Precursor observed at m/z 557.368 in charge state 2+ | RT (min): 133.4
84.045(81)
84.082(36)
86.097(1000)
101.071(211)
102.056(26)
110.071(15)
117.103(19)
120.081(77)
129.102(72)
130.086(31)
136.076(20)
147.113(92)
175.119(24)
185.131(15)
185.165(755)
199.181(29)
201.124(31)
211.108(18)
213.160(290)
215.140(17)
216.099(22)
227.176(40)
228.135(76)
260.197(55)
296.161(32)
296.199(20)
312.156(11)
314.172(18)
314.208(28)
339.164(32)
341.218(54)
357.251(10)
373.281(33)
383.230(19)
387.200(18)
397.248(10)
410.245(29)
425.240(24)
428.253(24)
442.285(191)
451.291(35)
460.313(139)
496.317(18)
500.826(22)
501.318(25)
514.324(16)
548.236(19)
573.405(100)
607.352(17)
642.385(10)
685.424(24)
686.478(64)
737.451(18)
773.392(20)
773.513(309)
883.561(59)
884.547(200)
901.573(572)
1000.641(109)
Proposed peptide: IVQSLLSLLK 99%
Share of listed intensity explained: 88% | Organism: Homo sapiens | Observed mass: 1112.721 Da | Residues whose order the peaks leave open: none
Fragment ions:
- 147.113: y1
- 260.197: y2
- 373.281: y3
- 460.313: y4
- 686.478: y6
- 773.513: y7
- 901.573: y8
- 451.291: y8++
- 1000.641: y9
- 500.826: y9++
- 213.160: b2
- 341.218: b3
- 428.253: b4
- 129.102: y1-H2O
- 130.086: y1-NH3
- 883.561: y8-H2O
- 884.547: y8-NH3
- 442.285: y8-H2O++
- 410.245: b4-H2O
- 185.165: a2
- 199.181: LL-CO internal
- 201.124: SL internal
- 216.099: QS internal
- 227.176: LL internal
- 228.135: VQ internal
- 296.199: SLL-H2O internal
- 314.208: SLL internal
- 84.045: imm(Q-NH3)
- 84.082: imm(K-NH3)
- 86.097: imm(L/I)
- 101.071: imm(Q)

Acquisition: The origin of the sample is Homo sapiens. Sample conditions: material: glioblastoma cell line cells. Acquired with HCD fragmentation.